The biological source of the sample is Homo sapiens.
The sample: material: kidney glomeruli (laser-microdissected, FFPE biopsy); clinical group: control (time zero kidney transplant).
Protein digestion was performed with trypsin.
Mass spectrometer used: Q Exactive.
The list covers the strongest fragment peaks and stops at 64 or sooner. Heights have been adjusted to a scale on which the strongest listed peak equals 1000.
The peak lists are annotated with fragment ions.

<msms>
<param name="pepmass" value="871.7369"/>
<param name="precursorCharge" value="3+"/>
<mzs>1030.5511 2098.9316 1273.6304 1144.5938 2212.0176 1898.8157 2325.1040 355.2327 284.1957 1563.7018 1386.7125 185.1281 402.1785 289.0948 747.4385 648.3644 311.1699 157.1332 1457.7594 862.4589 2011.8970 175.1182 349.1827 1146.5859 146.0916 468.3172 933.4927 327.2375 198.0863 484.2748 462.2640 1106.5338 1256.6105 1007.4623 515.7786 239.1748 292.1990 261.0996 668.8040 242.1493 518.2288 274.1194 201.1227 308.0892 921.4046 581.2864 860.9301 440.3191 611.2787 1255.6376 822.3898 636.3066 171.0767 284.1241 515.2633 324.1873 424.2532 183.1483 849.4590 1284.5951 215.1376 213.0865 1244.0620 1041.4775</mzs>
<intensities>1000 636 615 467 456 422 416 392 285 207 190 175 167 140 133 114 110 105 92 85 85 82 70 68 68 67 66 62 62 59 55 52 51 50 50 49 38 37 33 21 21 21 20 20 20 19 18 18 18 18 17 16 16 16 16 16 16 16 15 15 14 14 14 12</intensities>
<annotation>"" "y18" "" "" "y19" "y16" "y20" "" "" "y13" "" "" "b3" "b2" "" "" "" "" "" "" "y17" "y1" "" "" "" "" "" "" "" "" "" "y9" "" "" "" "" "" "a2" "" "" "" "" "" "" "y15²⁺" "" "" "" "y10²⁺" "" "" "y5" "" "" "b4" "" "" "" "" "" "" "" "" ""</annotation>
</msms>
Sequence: [Carbamidomethyl]-AC[Carbamidomethyl]LISLGYDVENDRQGEAEFNR
Probability: 75%
Not ruled out: another sequence or form - 25%
Measured neutral mass: 2612.189 Da